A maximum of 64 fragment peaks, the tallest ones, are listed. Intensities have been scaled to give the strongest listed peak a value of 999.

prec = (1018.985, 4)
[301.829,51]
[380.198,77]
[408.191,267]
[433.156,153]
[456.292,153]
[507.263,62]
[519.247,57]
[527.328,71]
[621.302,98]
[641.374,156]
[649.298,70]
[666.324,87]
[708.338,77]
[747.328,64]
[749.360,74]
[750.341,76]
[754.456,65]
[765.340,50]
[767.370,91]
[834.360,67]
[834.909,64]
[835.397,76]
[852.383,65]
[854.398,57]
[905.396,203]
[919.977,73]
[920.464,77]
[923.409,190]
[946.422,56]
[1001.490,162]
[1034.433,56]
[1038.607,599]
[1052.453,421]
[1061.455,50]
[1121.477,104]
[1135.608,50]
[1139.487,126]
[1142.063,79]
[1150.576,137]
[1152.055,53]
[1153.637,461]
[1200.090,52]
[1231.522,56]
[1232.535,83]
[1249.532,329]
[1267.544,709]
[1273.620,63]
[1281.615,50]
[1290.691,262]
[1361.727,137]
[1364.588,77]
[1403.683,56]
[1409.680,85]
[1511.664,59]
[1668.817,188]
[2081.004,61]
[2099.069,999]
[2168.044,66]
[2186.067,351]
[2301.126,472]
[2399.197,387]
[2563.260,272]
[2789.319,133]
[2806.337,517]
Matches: {"YPTAGTSSSAESQPFYVNSPYGIC(cam)FAHN(deam)GNLINAPALR": 0.80, "PYTAGTSSSAESQPFYVNSPYGIC(cam)FAHN(deam)GNLINAPALR": 0.20}
Observed mass: 4071.911 Da
What each peak is (top candidate): y19 = 2099.069; b13 = 1267.544; y10 = 1038.607; y25 = 2806.337; y11 = 1153.637; b11 = 1052.453; y22 = 2399.197; y20 = 2186.067; b13-H2O = 1249.532; int(PFY) = 408.191; y12 = 1290.691; b10-H2O = 905.396; b10 = 923.409; y15 = 1668.817; y18²⁺ = 1001.490; y6 = 641.374; y4 = 456.292; y13 = 1361.727; y21²⁺ = 1150.576; y25-NH3 = 2789.319; b12 = 1139.487; b12-H2O = 1121.477; int(PFYVN) = 621.302; y21³⁺ = 767.370; y21-NH3²⁺ = 1142.063; int(PFYVNS) = 708.338; b14 = 1364.588; y17²⁺ = 919.977; y5 = 527.328; b9-H2O = 834.360; y20-H2O = 2168.044; y7 = 754.456; b9 = 852.383; y15²⁺ = 834.909; b8-H2O = 747.328; int(PFYV) = 507.263; b15 = 1511.664; y25²⁺ = 1403.683; b11-H2O = 1034.433; y22²⁺ = 1200.090; y23²⁺ = 1281.615; b8 = 765.340

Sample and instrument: The sample analysed here came from Sordaria macrospora. Conditions of this sample: strain: R19027 (wild type); genotype: wild type; genome: PRJNA391581; material: mycelium; time: 7 days; medium: BMM liquid medium; method: trypsin digestion, pH 8. The peptides come from proteins digested with trypsin.